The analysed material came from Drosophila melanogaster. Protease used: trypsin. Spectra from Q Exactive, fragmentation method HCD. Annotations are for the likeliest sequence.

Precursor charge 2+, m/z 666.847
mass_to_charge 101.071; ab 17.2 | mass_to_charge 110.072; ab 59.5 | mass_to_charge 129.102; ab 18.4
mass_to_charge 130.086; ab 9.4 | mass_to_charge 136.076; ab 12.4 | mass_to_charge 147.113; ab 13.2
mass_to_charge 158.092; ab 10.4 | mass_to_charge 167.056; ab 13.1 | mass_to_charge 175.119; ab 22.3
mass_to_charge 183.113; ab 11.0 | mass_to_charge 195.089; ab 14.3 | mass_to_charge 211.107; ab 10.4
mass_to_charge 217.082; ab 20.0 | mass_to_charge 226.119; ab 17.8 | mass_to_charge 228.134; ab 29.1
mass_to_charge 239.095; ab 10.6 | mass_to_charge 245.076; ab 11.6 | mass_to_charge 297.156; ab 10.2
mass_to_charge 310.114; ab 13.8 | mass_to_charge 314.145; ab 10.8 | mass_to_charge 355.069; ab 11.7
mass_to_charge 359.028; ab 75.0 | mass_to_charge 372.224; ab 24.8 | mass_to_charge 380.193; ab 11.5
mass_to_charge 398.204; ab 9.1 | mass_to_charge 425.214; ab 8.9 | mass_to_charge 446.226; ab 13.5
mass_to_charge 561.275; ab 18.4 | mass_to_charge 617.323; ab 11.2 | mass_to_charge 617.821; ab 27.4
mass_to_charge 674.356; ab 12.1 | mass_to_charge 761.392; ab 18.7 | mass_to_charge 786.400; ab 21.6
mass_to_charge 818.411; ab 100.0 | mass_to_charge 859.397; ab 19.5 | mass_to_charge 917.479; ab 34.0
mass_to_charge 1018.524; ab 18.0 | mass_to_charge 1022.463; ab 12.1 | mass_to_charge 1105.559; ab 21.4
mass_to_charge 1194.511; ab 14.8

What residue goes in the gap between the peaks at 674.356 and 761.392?
With a residue mass of 87.032, serine (S) matches the gap of 87.036.

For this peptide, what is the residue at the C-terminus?
Residue: arginine (R).

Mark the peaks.
175.119  y1 +R
561.275  y5
674.356  y6 +I
761.392  y7 +S
818.411  y8 +G
917.479  y9 +V
1018.524  y10 +T
1105.559  y11 +S
228.134  b2 +LN
158.092  y1-NH3
211.107  b2-NH3
297.156  b3-H2O
398.204  b4-H2O

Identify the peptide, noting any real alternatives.
LNSTVGSINASNR
Estimated probability: 99%

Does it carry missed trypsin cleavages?
No missed cleavages.

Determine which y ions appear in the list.
y1, y5, y6, y7, y8, y9, y10 and y11.

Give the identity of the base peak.
That's y8 at m/z 818.411, in other words the last 8 residues (GSINASNR), charge 1+.

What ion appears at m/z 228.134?
Peak m/z 228.134 -> b2: the first 2 residues (LN), charge 1+.